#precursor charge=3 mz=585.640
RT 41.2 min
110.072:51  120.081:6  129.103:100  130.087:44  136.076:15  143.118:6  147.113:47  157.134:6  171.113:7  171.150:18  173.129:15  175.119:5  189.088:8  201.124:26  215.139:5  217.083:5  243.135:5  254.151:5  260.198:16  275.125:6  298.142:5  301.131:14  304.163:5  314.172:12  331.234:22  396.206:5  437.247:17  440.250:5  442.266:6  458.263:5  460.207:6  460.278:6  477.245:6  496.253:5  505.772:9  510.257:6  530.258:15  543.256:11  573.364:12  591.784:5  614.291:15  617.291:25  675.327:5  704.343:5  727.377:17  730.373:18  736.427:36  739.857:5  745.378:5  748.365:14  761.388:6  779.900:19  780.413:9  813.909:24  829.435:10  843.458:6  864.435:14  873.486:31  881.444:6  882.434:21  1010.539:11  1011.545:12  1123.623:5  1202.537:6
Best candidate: KSEN(+0.98)TAIHHYLEALK
Estimated confidence: 99%
Chemical formula: C78H123N21O25; Bond coverage: 11 of 14; Residues whose order the peaks leave open: S2-N4, T5-A6
Annotation:
m/z 110.072: immonium H
m/z 129.103: y1-H2O
m/z 130.087: y1-NH3
m/z 136.076: immonium Y
m/z 147.113: y1
m/z 189.088: internal SE-CO
m/z 215.139: internal LE-CO
m/z 217.083: internal SE
m/z 243.135: internal LE
m/z 260.198: y2
m/z 275.125: internal HH
m/z 301.131: internal HY
m/z 314.172: internal LEA
m/z 331.234: y3
m/z 437.247: y7(2+)
m/z 442.266: y4-H2O
m/z 460.207: b4
m/z 460.278: y4
m/z 505.772: y8(2+)
m/z 510.257: b9(2+)
m/z 543.256: internal HYLE
m/z 573.364: y5
m/z 591.784: b10(2+)
m/z 704.343: b12-NH3(2+)
m/z 736.427: y6
m/z 739.857: b13-NH3(2+)
m/z 745.378: b7
m/z 748.365: b13(2+)
m/z 761.388: y13-H2O(2+)
m/z 813.909: y14(2+)
m/z 864.435: b8-H2O
m/z 873.486: y7
m/z 882.434: b8
m/z 1010.539: y8
m/z 1011.545: y8 13C
m/z 1123.623: y9

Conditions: The sample derives from Homo sapiens. Protease: trypsin. Peptides were fragmented with HCD.